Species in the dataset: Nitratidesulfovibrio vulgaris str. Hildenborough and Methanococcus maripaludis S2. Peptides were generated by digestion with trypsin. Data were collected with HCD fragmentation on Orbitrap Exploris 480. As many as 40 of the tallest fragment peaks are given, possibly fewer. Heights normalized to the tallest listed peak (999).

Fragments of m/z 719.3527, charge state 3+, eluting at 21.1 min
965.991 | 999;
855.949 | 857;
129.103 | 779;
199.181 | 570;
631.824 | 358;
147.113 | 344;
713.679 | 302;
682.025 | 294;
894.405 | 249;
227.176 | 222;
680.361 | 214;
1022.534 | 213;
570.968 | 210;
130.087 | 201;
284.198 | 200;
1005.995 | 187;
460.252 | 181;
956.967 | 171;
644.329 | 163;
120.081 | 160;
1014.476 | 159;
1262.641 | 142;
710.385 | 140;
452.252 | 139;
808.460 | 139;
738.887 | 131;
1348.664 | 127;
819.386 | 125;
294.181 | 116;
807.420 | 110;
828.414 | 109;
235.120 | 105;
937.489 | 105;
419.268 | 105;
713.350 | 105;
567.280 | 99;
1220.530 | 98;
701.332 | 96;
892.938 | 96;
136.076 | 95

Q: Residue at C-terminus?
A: Lysine, written K.

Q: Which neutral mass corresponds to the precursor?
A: Applying (m/z − 1.00728) × 3 yields 2155.036 Da.

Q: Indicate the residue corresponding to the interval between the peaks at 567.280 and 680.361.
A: The gap amounts to 113.081; the matching residue is leucine or isoleucine (L/I) at residue mass 113.084.

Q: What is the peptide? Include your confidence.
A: KDFKDMEPNDQKLDSAFK
ID confidence: high, 99%

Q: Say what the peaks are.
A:
120.081: imm F
129.103: y1-H2O
130.087: y1-NH3
147.113: y1
294.181: y2
452.252: y4
460.252: y8-NH3 2+
567.280: y5
631.824: y11 2+
680.361: y6
713.350: p-H2O 3+
713.679: p-NH3 3+
808.460: y7
819.386: y14 2+
894.405: b7
956.967: y16 2+
1014.476: y17 2+
1220.530: b10
1262.641: y11

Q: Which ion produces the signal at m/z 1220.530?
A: The peak at m/z 1220.530 is the ion b10, which here means the first 10 residues (KDFKDMEPND), charge 1+.

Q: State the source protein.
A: Uncharacterized protein (MMP1027, Q6LYG4, Methanococcus maripaludis), residues 28 to 45.

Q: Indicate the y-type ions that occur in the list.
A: y1, y2, y4, y5, y6, y7, y11, y14, y16 and y17.